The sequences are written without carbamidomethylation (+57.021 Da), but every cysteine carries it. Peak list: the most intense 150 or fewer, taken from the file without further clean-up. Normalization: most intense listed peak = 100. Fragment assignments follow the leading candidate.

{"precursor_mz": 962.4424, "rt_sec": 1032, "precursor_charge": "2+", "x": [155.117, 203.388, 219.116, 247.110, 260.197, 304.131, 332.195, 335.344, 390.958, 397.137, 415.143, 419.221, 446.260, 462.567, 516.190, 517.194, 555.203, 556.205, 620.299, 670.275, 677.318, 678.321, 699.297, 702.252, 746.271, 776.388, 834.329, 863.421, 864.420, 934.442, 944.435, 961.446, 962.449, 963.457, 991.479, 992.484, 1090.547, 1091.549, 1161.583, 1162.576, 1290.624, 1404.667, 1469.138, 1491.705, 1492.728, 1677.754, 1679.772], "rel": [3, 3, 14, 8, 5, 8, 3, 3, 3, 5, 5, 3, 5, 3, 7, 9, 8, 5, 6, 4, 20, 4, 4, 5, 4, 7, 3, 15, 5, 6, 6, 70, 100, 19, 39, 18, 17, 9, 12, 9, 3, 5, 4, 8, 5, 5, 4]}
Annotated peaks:
991.479	y12
677.318	y8
992.484	y12 13C
1090.547	y13
863.421	y10
219.116	a2
1161.583	y14
1091.549	y13 13C
1491.705	y17
247.110	b2
304.131	b3
776.388	y9
620.299	y7
1404.667	y16
1677.754	y19
864.420	y10 13C
678.321	y8 13C
746.271	b7-NH3
699.297	b7-CH4SO
834.329	b8
1290.624	y15
419.221	y4
332.195	y3
Match: M[Oxidation]VGESNEAVGASVGGGSSGQK, 99%
Elemental formula: C75H126N24O33S
Calculated mass: 1922.8640 Da
Precursor error: +3.3 ppm
Matched intensity: 43%
Observed mass: 1922.870 Da

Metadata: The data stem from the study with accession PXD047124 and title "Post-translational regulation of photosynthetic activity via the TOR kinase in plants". Source organism: Nicotiana benthamiana. Sample details: material: leaf; treatment: biotin labelling; time: 30 min; extract: streptavidin enrichment of biotinylated proteins. Protease used: trypsin. Recorded with HCD fragmentation (instrument: Q Exactive).